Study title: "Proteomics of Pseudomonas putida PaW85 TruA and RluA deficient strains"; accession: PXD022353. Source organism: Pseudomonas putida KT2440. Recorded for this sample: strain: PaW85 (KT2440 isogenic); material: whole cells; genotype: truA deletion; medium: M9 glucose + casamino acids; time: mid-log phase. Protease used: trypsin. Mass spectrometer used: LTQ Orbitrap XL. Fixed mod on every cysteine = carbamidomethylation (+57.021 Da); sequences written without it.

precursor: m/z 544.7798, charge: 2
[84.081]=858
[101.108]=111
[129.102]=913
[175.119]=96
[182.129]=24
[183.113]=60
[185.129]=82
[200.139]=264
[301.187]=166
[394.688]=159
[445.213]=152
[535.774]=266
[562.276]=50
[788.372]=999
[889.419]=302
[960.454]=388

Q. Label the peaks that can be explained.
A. 175.119 [y1], 562.276 [y4], 788.372 [y6], 394.688 [y6++], 889.419 [y7], 445.213 [y7++], 960.454 [y8], 200.139 [b2], 301.187 [b3], 182.129 [b2-H2O], 183.113 [b2-NH3], 101.108 [a1], 535.774 [p-H2O++], 84.081 [imm(K-NH3)]

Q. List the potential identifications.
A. KATPEQMQR
Probability: 99%